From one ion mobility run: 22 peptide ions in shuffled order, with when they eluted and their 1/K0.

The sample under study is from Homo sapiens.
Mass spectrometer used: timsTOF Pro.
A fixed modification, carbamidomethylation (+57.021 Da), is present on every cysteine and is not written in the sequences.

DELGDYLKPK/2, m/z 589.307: 45.4 min, 1/K0 0.927
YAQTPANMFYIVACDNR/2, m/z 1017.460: 77.0 min, 1/K0 1.164
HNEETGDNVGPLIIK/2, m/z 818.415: 44.9 min, 1/K0 1.037
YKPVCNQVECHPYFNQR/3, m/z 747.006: 34.6 min, 1/K0 0.982
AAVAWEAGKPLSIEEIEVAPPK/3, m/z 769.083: 74.0 min, 1/K0 1.030
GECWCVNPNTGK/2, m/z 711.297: 36.1 min, 1/K0 0.962
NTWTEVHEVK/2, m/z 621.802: 29.4 min, 1/K0 0.937
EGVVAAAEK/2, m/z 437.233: 18.6 min, 1/K0 0.788
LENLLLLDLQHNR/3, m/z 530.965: 70.9 min, 1/K0 0.850
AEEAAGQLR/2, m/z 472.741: 17.0 min, 1/K0 0.817
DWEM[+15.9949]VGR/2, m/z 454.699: 33.6 min, 1/K0 0.780
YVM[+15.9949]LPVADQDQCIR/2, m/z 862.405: 54.5 min, 1/K0 1.067
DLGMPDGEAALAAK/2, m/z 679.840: 56.4 min, 1/K0 0.953
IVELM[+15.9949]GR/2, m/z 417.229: 27.3 min, 1/K0 0.770
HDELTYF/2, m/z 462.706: 52.0 min, 1/K0 0.830
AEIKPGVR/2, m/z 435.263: 13.8 min, 1/K0 0.783
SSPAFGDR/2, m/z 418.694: 18.4 min, 1/K0 0.757
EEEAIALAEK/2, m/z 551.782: 37.8 min, 1/K0 0.875
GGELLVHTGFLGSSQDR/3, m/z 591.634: 55.3 min, 1/K0 0.880
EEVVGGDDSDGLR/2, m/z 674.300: 34.3 min, 1/K0 0.947
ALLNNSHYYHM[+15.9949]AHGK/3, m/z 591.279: 19.4 min, 1/K0 0.852
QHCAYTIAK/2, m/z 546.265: 15.6 min, 1/K0 0.883